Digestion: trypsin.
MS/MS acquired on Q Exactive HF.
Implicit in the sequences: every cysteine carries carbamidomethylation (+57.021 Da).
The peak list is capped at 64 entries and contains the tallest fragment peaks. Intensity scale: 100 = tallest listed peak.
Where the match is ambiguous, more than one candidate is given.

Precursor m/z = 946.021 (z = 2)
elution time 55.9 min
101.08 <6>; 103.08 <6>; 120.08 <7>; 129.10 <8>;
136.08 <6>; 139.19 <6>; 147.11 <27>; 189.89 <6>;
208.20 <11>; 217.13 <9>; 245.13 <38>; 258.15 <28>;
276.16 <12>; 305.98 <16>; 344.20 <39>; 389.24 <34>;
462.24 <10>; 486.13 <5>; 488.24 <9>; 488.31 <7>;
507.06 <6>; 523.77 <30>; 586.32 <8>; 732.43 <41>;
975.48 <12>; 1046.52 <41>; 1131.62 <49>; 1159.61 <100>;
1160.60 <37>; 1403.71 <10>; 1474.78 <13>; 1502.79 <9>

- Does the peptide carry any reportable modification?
  Nope.

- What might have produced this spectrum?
  1) FSARPSSIEAIPFVIEK, probability 0.99

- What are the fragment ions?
  120.08 F immonium | 129.10 y1-H2O | 147.11 y1 | 217.13 int(PF-CO) | 245.13 int(PF) | 258.15 y2-H2O | 276.16 y2 | 344.20 int(PFV) | 389.24 y3 | 462.24 b4 | 488.24 b9²⁺ | 488.31 y4 | 523.77 b10²⁺ | 586.32 int(PFVIE) | 732.43 y6 | 975.48 b9 | 1046.52 b10 | 1131.62 a11 | 1159.61 b11 | 1403.71 b13 | 1502.79 b14

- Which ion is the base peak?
  m/z 1159.61 is identified as b11, representing the first 11 residues (FSARPSSIEAI), charge 1+.

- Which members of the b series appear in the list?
  b4, b9, b10, b11, b13 and b14.